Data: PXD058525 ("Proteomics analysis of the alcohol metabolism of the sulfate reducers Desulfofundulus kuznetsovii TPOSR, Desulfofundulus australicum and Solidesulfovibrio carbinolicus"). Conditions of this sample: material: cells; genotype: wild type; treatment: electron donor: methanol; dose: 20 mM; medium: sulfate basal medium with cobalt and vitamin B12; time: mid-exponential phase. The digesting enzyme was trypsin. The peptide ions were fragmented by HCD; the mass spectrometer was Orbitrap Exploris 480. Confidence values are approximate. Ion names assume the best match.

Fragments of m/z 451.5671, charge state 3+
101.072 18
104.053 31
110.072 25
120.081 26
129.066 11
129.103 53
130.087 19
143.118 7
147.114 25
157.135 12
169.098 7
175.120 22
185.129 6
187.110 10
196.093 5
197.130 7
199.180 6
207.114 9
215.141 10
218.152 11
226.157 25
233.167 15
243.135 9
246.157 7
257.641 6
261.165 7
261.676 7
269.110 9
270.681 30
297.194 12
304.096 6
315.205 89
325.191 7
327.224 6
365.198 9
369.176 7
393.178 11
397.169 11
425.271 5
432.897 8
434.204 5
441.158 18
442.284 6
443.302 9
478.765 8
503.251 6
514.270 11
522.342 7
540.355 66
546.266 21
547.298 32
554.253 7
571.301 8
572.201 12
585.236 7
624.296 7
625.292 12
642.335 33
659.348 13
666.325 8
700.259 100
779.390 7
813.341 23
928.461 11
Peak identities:
mz,ion
147.114,y1
218.152,y2
315.205,y3
443.302,y4
540.355,y5
270.681,y5^2
327.224,y6^2
478.765,y9^2
547.298,y10^2
129.066,b2
397.169,b4
585.236,b6
700.259,b7
813.341,b8
129.103,y1-H2O
130.087,y1-NH3
297.194,y3-H2O
101.072,a2
369.176,a4
169.098,int PA
226.157,int PK
269.110,int MH
304.096,int GMD
441.158,int HGMD
104.053,M immonium
110.072,H immonium
Candidate: GAMHGMDIPKPAK
Certainty: high
Lower-ranked matches: none close
Modified residues: none | Monoisotopic mass: 1351.6741 Da | Matched intensity: 63%